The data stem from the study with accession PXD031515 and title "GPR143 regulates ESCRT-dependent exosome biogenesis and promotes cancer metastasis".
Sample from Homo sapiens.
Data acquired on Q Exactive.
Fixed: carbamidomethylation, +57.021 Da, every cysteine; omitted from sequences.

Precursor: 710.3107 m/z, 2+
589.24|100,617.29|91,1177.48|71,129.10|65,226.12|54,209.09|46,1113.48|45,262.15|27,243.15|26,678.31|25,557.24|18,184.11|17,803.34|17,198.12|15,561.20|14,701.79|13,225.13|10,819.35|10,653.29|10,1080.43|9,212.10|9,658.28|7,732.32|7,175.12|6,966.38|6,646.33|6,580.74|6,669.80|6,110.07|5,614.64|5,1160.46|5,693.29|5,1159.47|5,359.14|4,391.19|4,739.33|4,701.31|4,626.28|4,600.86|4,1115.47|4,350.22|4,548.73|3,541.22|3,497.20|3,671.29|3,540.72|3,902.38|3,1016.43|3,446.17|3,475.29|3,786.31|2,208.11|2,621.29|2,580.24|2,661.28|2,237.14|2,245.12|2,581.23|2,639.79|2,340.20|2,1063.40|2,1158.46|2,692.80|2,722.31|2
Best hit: NKPNM(+15.99)SDPEESR
Confidence in the match: very high, 99%
Formula: C55H90N18O24S | Precursor error: -1.9 ppm | Cleavages seen: 10 of 11 | From protein: Condensin complex subunit 1 (NCAPD2, Q15021) | Protein positions: 598-609 | Neutral mass: 1418.607 Da | Residues the ladder does not order: P8-E9
Peak identities: 175.12: y1; 184.11: internal PN-CO; 212.10: internal PN; 225.13: b2-H2O; 226.12: b2-NH3; 243.15: b2; 245.12: y2-NH3; 262.15: y2; 340.20: b3; 359.14: internal PNM(+15.99); 391.19: y3; 446.17: internal PNM(+15.99)S; 540.72: y9^2; 541.22: y9^2 iso1; 557.24: y10-CH4SO^2; 561.20: internal PNM(+15.99)SD; 580.24: y10-H2O^2; 580.74: y10-NH3^2; 581.23: y10-NH3^2 iso1; 589.24: y10^2; 617.29: y5; 621.29: y11-CH4SO^2; 653.29: y11^2; 678.31: p-CH4SO^2; 701.31: p-H2O^2; 701.79: p-NH3^2; 732.32: y6; 739.33: b7-CH4SO; 786.31: b7-NH3; 803.34: b7; 819.35: y7; 902.38: y8-CH4SO; 966.38: y8; 1016.43: y9-CH4SO; 1063.40: y9-NH3; 1080.43: y9; 1113.48: y10-CH4SO; 1158.46: b10; 1159.47: y10-H2O; 1160.46: y10-NH3; 1177.48: y10